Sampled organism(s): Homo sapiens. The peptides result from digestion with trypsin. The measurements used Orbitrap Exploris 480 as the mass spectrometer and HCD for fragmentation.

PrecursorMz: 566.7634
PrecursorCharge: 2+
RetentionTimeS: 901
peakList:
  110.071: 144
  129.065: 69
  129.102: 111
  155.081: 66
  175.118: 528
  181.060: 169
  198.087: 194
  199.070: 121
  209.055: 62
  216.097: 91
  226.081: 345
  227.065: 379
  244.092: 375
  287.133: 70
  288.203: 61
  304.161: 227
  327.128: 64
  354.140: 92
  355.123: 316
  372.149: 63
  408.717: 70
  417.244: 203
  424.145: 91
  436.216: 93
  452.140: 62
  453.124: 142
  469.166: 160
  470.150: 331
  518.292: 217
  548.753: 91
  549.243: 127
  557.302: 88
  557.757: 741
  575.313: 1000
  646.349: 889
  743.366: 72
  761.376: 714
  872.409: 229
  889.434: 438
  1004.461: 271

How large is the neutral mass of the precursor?
The neutral mass is 1131.512 Da, from (m/z − 1.00728) × 2.

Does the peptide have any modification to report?
No, none to report.

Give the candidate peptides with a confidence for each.
* QDQDAGTIER, 99%

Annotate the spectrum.
575.31	y5
646.35	y6
557.76	prec-H2O 2+
761.38	y7
175.12	y1
889.43	y8
227.07	b2-NH3
244.09	b2
226.08	b2-H2O
470.15	b4-NH3
355.12	b3-NH3
1004.46	y9
872.41	y8-NH3
304.16	y2
518.29	y4
417.24	y3
469.17	b4-H2O
436.22	y8-H2O 2+
354.14	b3-H2O
216.10	a2
557.30	y5-H2O
743.37	y7-H2O
287.13	y2-NH3
129.07	int(AG)
372.15	b3

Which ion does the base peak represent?
m/z 575.313 represents y5, namely the last 5 residues (GTIER), charge 1+.

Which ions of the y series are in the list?
y1, y2, y3, y4, y5, y6, y7, y8 and y9.

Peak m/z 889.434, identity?
The m/z 889.434 peak is y8, meaning the last 8 residues (QDAGTIER), charge 1+.

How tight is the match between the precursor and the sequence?
Calculated m/z: 566.7651; error: -3.0 ppm.